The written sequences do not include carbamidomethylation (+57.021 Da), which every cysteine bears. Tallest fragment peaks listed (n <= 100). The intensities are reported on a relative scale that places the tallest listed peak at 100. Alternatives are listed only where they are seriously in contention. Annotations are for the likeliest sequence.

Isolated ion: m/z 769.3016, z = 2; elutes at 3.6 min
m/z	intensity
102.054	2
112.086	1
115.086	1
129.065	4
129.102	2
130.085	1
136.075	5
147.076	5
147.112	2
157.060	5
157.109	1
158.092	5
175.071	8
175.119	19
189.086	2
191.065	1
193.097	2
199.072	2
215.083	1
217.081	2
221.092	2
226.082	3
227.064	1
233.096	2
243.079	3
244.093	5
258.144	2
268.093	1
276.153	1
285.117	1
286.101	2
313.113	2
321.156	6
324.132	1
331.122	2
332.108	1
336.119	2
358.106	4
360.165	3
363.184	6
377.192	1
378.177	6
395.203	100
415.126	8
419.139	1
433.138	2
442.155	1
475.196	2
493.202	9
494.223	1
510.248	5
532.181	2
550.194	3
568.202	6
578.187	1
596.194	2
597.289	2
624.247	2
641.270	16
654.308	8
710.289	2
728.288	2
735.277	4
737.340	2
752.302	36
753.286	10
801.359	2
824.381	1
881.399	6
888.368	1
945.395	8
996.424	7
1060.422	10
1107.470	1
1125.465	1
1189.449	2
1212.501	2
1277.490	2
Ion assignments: 147.112: y1; 276.153: y2; 363.184: y3; 510.248: y4; 597.289: y5; 654.308: y6; 801.359: y7; 888.368: y8; 945.395: y9; 1060.422: y10; 1189.449: y11; 175.071: b2; 129.102: y1-H2O; 130.085: y1-NH3; 258.144: y2-H2O; 737.340: y7-CH4SO; 824.381: y8-CH4SO; 881.399: y9-CH4SO; 996.424: y10-CH4SO; 1125.465: y11-CH4SO; 1212.501: y12-CH4SO; 157.060: b2-H2O; 244.093: b3-H2O; 331.122: b4-H2O; 147.076: a2; 102.054: imm E
Peptide call: SSSSEDGSM[Oxidation]GSFSEK
Match probability: 0.99
Mods: oxidation on M9; Chemical formula: C59H92N16O30S; Monoisotopic mass: 1536.5886 Da; Intensity explained: 25%; Precursor neutral mass: 1536.589 Da

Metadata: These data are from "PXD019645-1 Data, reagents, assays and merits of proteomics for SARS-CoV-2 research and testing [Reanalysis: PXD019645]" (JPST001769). Proteins were digested with trypsin. Note that the instrument was Orbitrap Fusion Lumos.